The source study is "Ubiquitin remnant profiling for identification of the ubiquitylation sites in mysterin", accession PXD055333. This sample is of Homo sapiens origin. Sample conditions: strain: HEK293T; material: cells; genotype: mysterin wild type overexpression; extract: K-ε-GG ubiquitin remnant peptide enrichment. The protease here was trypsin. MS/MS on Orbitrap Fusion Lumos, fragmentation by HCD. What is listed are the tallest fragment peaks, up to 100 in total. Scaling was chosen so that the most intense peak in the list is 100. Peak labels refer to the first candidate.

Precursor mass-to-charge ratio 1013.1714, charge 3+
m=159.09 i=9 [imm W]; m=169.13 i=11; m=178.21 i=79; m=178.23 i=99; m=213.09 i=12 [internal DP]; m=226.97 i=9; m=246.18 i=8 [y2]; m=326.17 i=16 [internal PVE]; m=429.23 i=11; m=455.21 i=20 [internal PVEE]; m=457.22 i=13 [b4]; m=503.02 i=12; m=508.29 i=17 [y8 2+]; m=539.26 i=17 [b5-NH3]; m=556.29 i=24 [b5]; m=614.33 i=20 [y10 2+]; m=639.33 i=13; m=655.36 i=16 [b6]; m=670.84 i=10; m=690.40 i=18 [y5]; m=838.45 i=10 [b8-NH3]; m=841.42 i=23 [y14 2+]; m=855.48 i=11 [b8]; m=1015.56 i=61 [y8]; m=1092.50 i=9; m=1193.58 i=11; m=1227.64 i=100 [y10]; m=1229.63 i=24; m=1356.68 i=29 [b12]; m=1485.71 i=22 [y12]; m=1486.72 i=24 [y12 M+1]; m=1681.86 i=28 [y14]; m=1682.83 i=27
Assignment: VWGNVVTVEWADPVEEPDPEVMAK(gg)VK - high
Molecular formula: C137H209N33O43S
Intensity explained: 61%
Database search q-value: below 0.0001
Organism: Homo sapiens